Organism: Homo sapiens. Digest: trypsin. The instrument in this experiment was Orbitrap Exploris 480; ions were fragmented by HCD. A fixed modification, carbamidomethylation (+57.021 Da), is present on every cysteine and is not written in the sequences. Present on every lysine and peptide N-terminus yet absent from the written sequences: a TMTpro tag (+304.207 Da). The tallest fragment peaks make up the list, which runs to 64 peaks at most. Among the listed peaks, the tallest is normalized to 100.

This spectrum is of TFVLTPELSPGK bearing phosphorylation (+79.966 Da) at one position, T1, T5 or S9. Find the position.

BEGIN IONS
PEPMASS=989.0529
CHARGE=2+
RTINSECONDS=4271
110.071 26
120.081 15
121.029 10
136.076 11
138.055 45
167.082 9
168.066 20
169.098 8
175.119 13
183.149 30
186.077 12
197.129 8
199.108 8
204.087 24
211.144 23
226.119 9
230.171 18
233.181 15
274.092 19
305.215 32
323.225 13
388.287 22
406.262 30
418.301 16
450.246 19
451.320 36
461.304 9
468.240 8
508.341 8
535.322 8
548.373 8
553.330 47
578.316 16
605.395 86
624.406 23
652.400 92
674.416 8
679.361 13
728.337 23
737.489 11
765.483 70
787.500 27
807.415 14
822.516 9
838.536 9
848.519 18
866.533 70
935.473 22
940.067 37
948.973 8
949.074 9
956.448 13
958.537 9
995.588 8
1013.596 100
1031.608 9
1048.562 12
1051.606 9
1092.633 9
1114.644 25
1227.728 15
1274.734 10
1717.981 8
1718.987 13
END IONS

The site is S9, that is, TFVLTPELS[+79.9663]PGK. It is S9, and not T5, that fits b5 at 866.533 and b7 at 1092.633. Ion(s) b3 at 652.400, b4 at 765.483 and b5 at 866.533: match for S9, no match for T1.

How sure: 0.99
Fragment assignments: 451.320 -> y1; 508.341 -> y2; 605.395 -> y3; 406.262 -> b1; 553.330 -> b2; 652.400 -> b3; 765.483 -> b4; 866.533 -> b5; 1092.633 -> b7; 674.416 -> y4-H3PO4; 787.500 -> y5-H3PO4; 1013.596 -> y7-H3PO4; 1114.644 -> y8-H3PO4; 1227.728 -> y9-H3PO4; 535.322 -> b2-H2O; 848.519 -> b5-H2O; 1274.734 -> b9-H3PO4; 624.406 -> a3; 737.489 -> a4; 838.536 -> a5; 940.067 -> precursor-H3PO4(2+); 199.108 -> int. TP; 120.081 -> Imm-F; 305.215 -> intact tag